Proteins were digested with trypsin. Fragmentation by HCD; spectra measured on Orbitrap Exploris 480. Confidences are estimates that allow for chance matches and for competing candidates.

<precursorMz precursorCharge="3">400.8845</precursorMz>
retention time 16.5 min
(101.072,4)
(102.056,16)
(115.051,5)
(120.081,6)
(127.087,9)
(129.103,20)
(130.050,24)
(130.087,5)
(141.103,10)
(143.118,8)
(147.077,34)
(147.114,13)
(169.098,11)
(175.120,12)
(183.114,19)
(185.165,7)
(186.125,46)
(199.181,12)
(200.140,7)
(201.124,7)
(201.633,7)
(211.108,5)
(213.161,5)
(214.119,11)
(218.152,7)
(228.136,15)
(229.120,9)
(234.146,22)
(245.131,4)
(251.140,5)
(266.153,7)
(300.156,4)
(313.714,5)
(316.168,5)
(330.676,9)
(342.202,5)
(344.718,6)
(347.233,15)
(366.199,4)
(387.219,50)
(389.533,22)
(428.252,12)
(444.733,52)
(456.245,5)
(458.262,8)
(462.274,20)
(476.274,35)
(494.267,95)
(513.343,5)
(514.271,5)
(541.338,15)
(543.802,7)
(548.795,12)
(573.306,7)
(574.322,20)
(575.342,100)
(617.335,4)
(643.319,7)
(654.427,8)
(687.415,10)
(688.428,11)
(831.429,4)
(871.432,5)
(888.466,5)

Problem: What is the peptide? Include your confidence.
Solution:
1. NVVDLEEARR [firm]

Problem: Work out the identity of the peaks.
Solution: 494.267 (y8^2); 444.733 (y7^2); 387.219 (y6^2); 186.125 (a2); 102.056 (imm E); 175.120 (y1); 214.119 (b2); 330.676 (y5^2); 543.802 (y9^2); 201.633 (y3^2); 266.153 (y4^2); 643.319 (y5-NH3); 888.466 (y7); 871.432 (y7-NH3); 514.271 (y4-NH3)
Probable second peptide in the scan: GGIVEISK, 2+, precursor 401.74. Ions: 115.051 (b2); 147.114 (y1); 228.136 (b3); 234.146 (y2); 347.233 (y3); 456.245 (b5); 476.274 (y4); 575.342 (y5); 688.428 (y6)